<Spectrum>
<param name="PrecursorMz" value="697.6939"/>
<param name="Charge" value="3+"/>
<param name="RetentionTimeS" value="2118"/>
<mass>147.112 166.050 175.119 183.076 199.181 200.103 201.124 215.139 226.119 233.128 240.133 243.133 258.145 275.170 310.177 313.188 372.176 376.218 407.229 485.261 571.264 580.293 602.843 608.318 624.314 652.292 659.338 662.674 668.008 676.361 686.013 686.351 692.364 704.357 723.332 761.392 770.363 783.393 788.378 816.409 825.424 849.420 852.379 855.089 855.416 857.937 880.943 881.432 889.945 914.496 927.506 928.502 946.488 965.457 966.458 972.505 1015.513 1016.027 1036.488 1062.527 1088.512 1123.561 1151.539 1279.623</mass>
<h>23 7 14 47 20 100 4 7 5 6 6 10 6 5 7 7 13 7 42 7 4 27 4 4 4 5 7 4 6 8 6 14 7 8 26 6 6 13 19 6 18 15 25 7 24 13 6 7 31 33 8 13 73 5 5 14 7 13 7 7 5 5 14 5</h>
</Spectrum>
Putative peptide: AQLEELKKDALEAM(ox)ETQK 99%
Formula: C88H151N23O33S; Theoretical neutral mass: 2090.0565 Da; Precursor mass error: +1.6 ppm; Intensity explained: 59%; Cleavages seen: 15 of 17; Precursor neutral mass: 2090.060 Da
Fragment annotation:
m/z 147.112: y1+
m/z 183.076: b2-NH3+
m/z 200.103: b2+
m/z 215.139: internal LE-CO
m/z 243.133: internal LE
m/z 258.145: y2-NH3+
m/z 275.170: y2+
m/z 313.188: b3+
m/z 372.176: internal LEE
m/z 376.218: y3+
m/z 485.261: internal LEEL
m/z 571.264: b5+
m/z 652.292: y5+
m/z 659.338: y6-CH4SO+
m/z 676.361: b12-NH3++
m/z 704.357: y12++
m/z 723.332: y6+
m/z 788.378: y7-CH4SO+
m/z 816.409: y14-H2O++
m/z 825.424: y14++
m/z 849.420: b15-H2O++
m/z 852.379: y7+
m/z 880.943: y15-H2O++
m/z 881.432: y15-NH3++
m/z 889.945: y15++
m/z 946.488: y16++
m/z 965.457: y8+
m/z 966.458: y8+ M+1
m/z 1036.488: y9+
m/z 1151.539: y10+
m/z 1279.623: y11+

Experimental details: The proteins underwent trypsin digestion. The spectra were recorded on Q Exactive HF.